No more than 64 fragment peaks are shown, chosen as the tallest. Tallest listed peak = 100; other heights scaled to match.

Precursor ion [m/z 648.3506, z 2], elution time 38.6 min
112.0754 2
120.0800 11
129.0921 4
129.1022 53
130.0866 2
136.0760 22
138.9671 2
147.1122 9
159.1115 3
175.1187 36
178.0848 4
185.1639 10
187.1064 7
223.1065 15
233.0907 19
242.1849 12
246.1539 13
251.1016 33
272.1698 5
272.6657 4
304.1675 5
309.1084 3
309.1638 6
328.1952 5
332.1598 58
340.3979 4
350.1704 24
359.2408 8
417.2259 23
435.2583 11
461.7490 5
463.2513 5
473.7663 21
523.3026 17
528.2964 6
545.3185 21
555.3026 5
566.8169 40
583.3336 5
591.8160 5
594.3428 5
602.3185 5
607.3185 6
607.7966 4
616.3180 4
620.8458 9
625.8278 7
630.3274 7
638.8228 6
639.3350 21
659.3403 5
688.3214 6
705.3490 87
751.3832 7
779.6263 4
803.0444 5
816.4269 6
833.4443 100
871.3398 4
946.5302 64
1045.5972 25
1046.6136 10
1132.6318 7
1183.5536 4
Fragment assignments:
175.1187  y1 +R
246.1539  y2 +A
359.2408  y3 +L
545.3185  y4 +W
705.3490  y5 +C[Carbamidomethyl]
833.4443  y6 +K
417.2259  y6(2+)
946.5302  y7 +I
473.7663  y7(2+)
1045.5972  y8 +V
523.3026  y8(2+)
1132.6318  y9 +S
566.8169  y9(2+)
251.1016  b2 +YS
350.1704  b3 +V
463.2513  b4 +I
751.3832  b6 +KC[Carbamidomethyl]
528.2964  y4-NH3
688.3214  y5-NH3
816.4269  y6-NH3
233.0907  b2-H2O
332.1598  b3-H2O
223.1065  a2
435.2583  a4
639.3350  precursor-H2O(2+)
159.1115  int. SV-CO
187.1064  int. SV
242.1849  int. IK
136.0760  imm. Y
Suggested sequence: YSVIKC[Carbamidomethyl]WLAR
Certainty: firm
Runners-up: none in contention
Modified residues: carbamidomethylation on C6
Molecular formula: C60H94N16O14S
Precursor error: +0.8 ppm
Share of listed intensity explained: 75%
Measured neutral mass: 1294.687 Da

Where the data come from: Experimental condition: run type: standard. Fragmentation mode: HCD. These are synthetic peptides, not a digest.